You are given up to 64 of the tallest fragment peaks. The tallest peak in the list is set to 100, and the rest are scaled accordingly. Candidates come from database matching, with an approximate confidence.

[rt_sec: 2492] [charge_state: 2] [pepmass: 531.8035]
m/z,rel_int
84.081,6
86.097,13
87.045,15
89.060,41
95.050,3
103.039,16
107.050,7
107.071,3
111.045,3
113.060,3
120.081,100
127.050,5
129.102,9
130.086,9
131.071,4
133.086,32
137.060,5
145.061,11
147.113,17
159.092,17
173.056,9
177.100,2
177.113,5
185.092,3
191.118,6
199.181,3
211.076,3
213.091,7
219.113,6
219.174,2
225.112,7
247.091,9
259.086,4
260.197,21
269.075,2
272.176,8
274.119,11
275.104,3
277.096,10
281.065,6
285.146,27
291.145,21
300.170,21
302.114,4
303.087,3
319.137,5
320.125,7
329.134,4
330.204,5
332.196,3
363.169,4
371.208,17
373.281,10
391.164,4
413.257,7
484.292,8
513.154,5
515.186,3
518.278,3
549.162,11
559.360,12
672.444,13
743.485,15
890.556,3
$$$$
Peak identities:
84.081: immonium K-NH3
86.097: immonium L/I
120.081: immonium F
129.102: y1-H2O
130.086: y1-NH3
145.061: a2
147.113: y1
159.092: immonium W
173.056: b2
260.197: y2
302.114: b3-H2O
320.125: b3
332.196: int(FAL)
363.169: a4
371.208: int(ALW)
373.281: y3
391.164: b4
413.257: int(LWI)
484.292: int(ALWI)
518.278: int(FALW)
559.360: y4
672.444: y5
743.485: y6
890.556: y7
Ranking: {"N(+0.98)GFALWILK": 0.98}
PTMs: deamidation on N1; Error: +1.4 ppm; Intensity explained: 48%; Protein match: Parasite-infected erythrocyte surface protein (PF3D7_0103900, Q8I2A1); Residues: 157-165; Organism: Plasmodium falciparum; Precursor neutral mass: 1061.592 Da; Order taken from the database: N1-G2

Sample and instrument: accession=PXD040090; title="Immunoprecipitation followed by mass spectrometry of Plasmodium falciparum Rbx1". The sample material stems from Plasmodium falciparum 3D7. Interaction partners of the Plasmodium falciparum RING-box protein Rbx1 were identified by Myc-Trap immunoprecipitation from parasites episomally expressing myc-tagged PfRbx1. Wild type D10 parasites processed the same way served as the control, with three experiments each. Experimental condition: genotype: episomal PfRbx1-myc expression; treatment: Myc-Trap immunoprecipitation; extract: anti-Myc immunoprecipitate eluate. Enzyme: trypsin. Which instrument and fragmentation? Q Exactive HF and HCD.